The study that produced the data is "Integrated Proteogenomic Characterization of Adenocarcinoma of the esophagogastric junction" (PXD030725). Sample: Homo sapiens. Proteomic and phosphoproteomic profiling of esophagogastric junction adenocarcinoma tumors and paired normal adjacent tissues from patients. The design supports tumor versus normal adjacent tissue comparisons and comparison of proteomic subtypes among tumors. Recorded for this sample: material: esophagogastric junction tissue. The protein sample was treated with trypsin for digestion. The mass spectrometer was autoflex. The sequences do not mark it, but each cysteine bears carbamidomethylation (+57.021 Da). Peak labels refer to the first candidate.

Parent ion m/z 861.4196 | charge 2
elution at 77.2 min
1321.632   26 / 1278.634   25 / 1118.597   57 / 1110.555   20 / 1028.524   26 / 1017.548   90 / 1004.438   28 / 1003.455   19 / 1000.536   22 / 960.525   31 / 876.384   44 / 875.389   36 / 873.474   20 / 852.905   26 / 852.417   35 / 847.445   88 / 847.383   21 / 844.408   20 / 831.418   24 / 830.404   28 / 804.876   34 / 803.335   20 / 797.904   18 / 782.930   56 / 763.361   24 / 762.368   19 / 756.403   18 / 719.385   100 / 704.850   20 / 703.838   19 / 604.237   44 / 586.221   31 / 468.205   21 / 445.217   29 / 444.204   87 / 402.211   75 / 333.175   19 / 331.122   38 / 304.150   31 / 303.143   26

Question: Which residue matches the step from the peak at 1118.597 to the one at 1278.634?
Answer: The separation is 160.037, consistent with cysteine (C) with carbamidomethylation at residue mass 160.031.

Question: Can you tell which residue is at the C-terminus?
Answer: That is histidine (H).

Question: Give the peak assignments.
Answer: 303.143 = y2, 402.211 = y3, 719.385 = y6, 847.445 = y7, 960.525 = y8, 1017.548 = y9, 1118.597 = y10, 1278.634 = y11, 703.838 = y12++, 804.876 = y14++, 444.204 = b4, 604.237 = b5, 875.389 = b8, 1003.455 = b9, 586.221 = b5-H2O, 852.417 = parent-H2O++, 852.905 = parent-NH3++, 331.122 = int. SDQ

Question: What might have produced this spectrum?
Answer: LSDQCTGLQGFLVFH
Estimated confidence: almost certain

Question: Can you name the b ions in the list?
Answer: b4, b5, b8 and b9.

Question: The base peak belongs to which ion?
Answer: The ion y6 gives the peak at m/z 719.385; it corresponds to the last 6 residues (GFLVFH), charge 1+.

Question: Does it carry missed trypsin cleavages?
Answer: Zero missed sites.

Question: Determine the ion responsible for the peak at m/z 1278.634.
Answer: Peak at m/z 1278.634, assigned y11: the last 11 residues (CTGLQGFLVFH), charge 1+.